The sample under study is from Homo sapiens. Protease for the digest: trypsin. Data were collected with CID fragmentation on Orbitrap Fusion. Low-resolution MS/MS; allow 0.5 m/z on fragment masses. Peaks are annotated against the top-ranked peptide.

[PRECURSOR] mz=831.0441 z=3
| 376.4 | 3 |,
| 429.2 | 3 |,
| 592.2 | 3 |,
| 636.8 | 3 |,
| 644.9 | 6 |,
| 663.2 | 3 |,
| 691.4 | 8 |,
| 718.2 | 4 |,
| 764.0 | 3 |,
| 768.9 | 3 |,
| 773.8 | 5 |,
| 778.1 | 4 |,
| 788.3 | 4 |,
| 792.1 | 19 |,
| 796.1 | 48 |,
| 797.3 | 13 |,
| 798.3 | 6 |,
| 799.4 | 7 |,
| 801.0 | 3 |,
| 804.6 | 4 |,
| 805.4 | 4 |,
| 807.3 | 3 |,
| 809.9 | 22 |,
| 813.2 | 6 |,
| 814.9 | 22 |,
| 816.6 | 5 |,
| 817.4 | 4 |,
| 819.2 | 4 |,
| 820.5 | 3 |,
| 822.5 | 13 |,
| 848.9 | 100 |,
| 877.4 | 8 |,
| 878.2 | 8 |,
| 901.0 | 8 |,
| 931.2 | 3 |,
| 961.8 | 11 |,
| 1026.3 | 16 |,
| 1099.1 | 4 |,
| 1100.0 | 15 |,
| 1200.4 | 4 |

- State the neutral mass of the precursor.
  The calculation (m/z − 1.00728) × 3 returns 2490.110 Da.

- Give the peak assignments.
  796.1: y6; 636.8: y10 2+; 901.0: y15 2+; 592.2: b3; 691.4: b4; 788.3: b5; 792.1: b12 2+; 848.9: b13 2+; 961.8: b15 2+; 1026.3: b16 2+; 1100.0: b17 2+; 814.9: y13-H2O 2+

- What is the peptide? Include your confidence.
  {"[TMT6plex]-QM[Oxidation]SVPGIFNPHEIPEEM[Oxidation]C[Carbamidomethyl]D": "99%"}

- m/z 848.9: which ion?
  The ion observed at m/z 848.9 is b13 2+. It represents the first 13 residues (QMSVPGIFNPHEI), charge 2+.

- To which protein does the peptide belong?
  Exportin-1 (XPO1, O14980), residues 1053 to 1071.